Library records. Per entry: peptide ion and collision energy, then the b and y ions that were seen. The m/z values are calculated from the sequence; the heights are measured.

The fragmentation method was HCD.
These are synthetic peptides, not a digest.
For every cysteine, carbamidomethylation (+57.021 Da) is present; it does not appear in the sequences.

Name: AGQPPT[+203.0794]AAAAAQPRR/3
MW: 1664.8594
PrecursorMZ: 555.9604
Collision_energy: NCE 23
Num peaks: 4
129.066 4 b_2
257.124 13 b_3
656.852 6 y_11++
705.378 100 y_12++

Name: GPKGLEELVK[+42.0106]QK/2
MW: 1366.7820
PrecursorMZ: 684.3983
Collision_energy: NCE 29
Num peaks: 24
147.113 13 y_1
155.081 34 b_2
275.171 20 y_2
283.176 36 b_3
340.198 19 b_4
445.277 51 y_3
453.282 29 b_5
544.345 20 y_4
547.316 5 b_10++
582.325 16 b_6
607.361 51 y_10++
611.346 1 b_11++
655.888 24 y_11++
657.429 19 y_5
711.367 13 b_7
786.472 26 y_6
824.451 17 b_8
915.515 51 y_7
923.520 35 b_9
1028.599 22 y_8
1085.620 100 y_9
1093.625 27 b_10
1213.715 23 y_10
1221.684 11 b_11

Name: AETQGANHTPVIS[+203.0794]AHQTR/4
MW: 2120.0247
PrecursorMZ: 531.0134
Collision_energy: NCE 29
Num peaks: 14
175.119 9 y_1
201.087 100 b_2
271.146 9 y_4++
276.167 3 y_2
302.135 14 b_3
306.664 7 y_5++
404.225 10 y_3
404.551 2 y_9+++
541.284 26 y_4
606.323 3 y_9++
610.307 20 b_12++
612.321 13 y_5
640.989 8 y_16+++
846.427 4 y_14++

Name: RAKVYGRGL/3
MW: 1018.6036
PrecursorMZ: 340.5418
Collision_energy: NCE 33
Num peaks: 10
178.624 1 b_3++
189.123 4 y_2
228.146 16 b_2
283.158 3 y_5++
345.224 2 y_3
356.240 66 b_3
402.246 61 y_4
455.309 6 b_4
565.309 100 y_5
664.378 10 y_6

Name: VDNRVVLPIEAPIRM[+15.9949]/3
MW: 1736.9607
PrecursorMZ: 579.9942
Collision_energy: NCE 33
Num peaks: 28
166.053 2 y_1
215.103 2 b_2
266.649 23 y_4++
292.661 6 b_5++
302.168 4 y_5++
322.154 4 y_2
342.195 6 b_6++
398.737 10 b_7++
435.238 5 y_3
447.264 37 b_8++
471.758 24 y_8++
485.247 7 b_4
503.806 2 b_9++
528.299 2 y_9++
532.291 56 y_4
568.327 3 b_10++
584.315 18 b_5
603.328 39 y_5
683.383 42 b_6
732.371 67 y_6
762.440 1 y_13++
796.468 100 b_7
819.953 1 y_14++
845.455 13 y_7
942.508 17 y_8
1006.604 8 b_9
1135.647 4 b_10
1206.684 2 b_11

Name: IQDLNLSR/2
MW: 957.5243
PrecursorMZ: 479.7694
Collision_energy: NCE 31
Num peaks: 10
175.119 6 y_1
242.150 13 b_2
262.151 7 y_2
357.177 8 b_3
375.235 6 y_3
423.227 2 y_7++
489.278 14 y_4
602.362 26 y_5
717.389 100 y_6
845.448 32 y_7

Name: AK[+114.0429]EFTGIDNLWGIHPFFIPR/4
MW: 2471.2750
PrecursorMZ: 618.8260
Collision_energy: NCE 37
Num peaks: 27
175.119 4 y_1
272.172 14 y_2
314.182 4 b_2
385.256 3 y_3
388.726 8 y_6++
443.225 5 b_3
457.256 11 y_7++
532.324 8 y_4
542.309 14 y_9++
590.293 4 b_4
602.304 2 b_10++
635.348 25 y_10++
679.393 9 y_5
691.341 3 b_5
691.890 4 y_11++
720.374 1 y_18+++
748.362 23 b_6
748.912 2 y_12++
776.445 100 y_6
806.425 5 y_13++
861.446 4 b_7
913.504 24 y_7
976.473 4 b_8
1026.588 3 y_8
1083.610 16 y_9
1090.516 4 b_9
1269.689 5 y_10

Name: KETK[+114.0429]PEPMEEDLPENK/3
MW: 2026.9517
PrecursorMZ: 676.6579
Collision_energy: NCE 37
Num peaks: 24
147.113 10 y_1
244.129 17 y_4++
258.145 6 b_2
261.156 43 y_2
349.695 3 b_5++
359.193 3 b_3
390.198 8 y_3
462.743 5 b_7++
487.251 100 y_4
528.263 2 b_8++
592.784 3 b_9++
600.335 25 y_5
601.330 9 b_4
698.383 3 b_5
714.819 6 b_11++
715.362 10 y_6
827.426 21 b_6
844.405 13 y_7
973.447 18 y_8
1055.519 3 b_8
1104.488 8 y_9
1201.541 8 y_10
1427.636 3 y_12
1428.631 3 b_11

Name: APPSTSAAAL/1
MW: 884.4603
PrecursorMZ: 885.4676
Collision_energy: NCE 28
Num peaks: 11
169.097 20 b_2
266.150 6 b_3
353.182 7 b_4
454.230 11 b_5
533.293 3 y_6
541.262 24 b_6
612.299 58 b_7
683.336 100 b_8
717.378 19 y_8
754.373 84 b_9
814.430 52 y_9